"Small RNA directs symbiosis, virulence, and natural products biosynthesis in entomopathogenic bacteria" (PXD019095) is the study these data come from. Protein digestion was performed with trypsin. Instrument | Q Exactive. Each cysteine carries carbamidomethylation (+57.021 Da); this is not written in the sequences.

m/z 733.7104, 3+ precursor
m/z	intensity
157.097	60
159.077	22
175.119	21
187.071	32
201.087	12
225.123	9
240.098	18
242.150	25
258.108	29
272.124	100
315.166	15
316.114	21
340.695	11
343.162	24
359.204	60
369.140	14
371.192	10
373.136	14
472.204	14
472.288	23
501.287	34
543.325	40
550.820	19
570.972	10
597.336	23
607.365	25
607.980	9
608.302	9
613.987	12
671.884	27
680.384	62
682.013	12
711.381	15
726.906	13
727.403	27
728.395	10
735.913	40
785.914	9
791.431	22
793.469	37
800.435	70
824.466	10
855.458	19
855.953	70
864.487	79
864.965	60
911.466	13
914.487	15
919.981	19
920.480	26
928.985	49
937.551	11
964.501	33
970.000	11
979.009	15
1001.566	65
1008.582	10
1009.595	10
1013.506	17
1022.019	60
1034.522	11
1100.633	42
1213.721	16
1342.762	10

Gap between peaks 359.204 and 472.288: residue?
The spacing of 113.084 matches leucine or isoleucine (L/I), whose residue mass is 113.084.

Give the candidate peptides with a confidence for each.
- GVDAEQEQEIVHALHALPSR - 99%

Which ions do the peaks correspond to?
b(2) at 157.097, internal-DA-CO at 159.077, y(1) at 175.119, internal-DA at 187.071, internal-AE at 201.087, internal-EQ-H2O at 240.098, internal-EQ at 258.108, b(3) at 272.124, a(4) at 315.166, internal-DAE at 316.114, y(6)++ at 340.695, b(4) at 343.162, y(3) at 359.204, b(5) at 472.204, y(4) at 472.288, y(9)++ at 501.287, y(5) at 543.325, y(10)++ at 550.820, y(11)++ at 607.365, y(12)++ at 671.884, y(6) at 680.384, y(13)-H2O++ at 726.906, y(13)-NH3++ at 727.403, y(13)++ at 735.913, y(14)-H2O++ at 791.431, y(7) at 793.469, y(14)++ at 800.435, y(15)-H2O++ at 855.458, y(15)-NH3++ at 855.953, y(16)-H2O++ at 919.981, y(16)-NH3++ at 920.480, y(16)++ at 928.985, y(17)++ at 964.501, y(9) at 1001.566, y(18)-NH3++ at 1013.506, y(18)++ at 1022.019, y(10) at 1100.633, y(11) at 1213.721, y(12) at 1342.762
Likely also present: IQETGVYFNHAIINPPIDR (3+, m/z 733.05): b(2) at 242.150, b(3) at 371.192, y(5) at 597.336, y(6) at 711.381, y(7) at 824.466, y(8) at 937.551, y(9) at 1008.582